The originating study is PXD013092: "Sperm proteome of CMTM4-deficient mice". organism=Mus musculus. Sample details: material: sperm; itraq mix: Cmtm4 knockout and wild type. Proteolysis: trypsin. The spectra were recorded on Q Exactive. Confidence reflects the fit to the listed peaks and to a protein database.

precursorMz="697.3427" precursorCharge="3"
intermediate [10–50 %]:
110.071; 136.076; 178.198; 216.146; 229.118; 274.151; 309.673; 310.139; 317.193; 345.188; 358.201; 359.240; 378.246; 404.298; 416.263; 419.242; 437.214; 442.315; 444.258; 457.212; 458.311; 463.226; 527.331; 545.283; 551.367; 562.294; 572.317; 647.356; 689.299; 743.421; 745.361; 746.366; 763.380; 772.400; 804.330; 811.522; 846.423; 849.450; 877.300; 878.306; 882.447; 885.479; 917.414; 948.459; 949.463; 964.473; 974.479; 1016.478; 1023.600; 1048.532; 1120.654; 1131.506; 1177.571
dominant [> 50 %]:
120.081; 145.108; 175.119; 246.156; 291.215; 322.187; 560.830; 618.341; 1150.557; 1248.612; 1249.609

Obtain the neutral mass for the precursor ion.
It comes to 2089.006 Da, via (m/z − 1.00728) × 3.

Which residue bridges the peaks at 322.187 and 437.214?
Measured gap 115.027 versus residue mass 115.027: a match to aspartate (D).

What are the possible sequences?
[+144.1021]-TIVC[+57.0215]PMIDVIDHDDFR
Reliability: confident

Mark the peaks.
H immonium: 110.071
F immonium: 120.081
cleaved tag: 145.108
y1: 175.119
b1: 246.156
y2: 322.187
b2: 359.240
y3: 437.214
PMID internal: 457.212
b3: 458.311
b4: 618.341
y5: 689.299
y6: 804.330
b6: 846.423
y7: 917.414
b15-H2O^2+: 949.463
y8: 1016.478
y9: 1131.506

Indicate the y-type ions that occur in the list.
y1, y2, y3, y5, y6, y7, y8 and y9.

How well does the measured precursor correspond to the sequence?
A theoretical m/z of 697.3438 puts the error at -1.5 ppm.

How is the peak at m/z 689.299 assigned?
For m/z 689.299, the assignment is y5: the last 5 residues (HDDFR), charge 1+.

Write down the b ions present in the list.
b1, b2, b3, b4 and b6.